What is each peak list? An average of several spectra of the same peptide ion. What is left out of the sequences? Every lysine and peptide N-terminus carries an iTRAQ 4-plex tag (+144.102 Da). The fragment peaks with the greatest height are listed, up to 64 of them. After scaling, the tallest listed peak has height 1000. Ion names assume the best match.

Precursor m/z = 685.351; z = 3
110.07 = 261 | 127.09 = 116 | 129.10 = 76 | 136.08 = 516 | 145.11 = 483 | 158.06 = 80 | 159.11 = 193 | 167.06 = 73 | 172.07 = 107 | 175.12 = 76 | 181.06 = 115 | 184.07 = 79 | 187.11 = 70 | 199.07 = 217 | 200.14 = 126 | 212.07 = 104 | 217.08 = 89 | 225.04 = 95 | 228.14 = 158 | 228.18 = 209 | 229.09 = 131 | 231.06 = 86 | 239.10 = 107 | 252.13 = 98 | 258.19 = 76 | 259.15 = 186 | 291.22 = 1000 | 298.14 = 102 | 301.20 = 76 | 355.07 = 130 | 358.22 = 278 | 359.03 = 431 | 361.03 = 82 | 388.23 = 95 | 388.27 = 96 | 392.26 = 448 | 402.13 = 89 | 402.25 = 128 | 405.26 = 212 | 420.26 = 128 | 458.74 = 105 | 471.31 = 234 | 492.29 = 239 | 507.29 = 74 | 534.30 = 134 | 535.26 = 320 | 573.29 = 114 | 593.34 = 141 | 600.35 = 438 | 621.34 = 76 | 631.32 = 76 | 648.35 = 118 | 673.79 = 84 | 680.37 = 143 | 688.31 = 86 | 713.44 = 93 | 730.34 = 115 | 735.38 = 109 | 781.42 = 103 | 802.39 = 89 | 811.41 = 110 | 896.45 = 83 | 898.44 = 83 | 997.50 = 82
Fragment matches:
y1 +K	291.22
y2 +T	392.26
y3 +D	507.29
y4 +N	621.34
y5 +N	735.38
y6 +Y	898.44
b1 +N	259.15
b2 +V	358.22
b3 +L	471.31
b4 +E	600.35
b5 +I	713.44
immonium Y	136.08
intact tag	145.11
Top candidate: NVLEINNNTYNNDTK
Confidence: almost certain
PTMs: only the fixed ones

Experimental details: Derived from Plasmodium falciparum. Fragmentation method: HCD.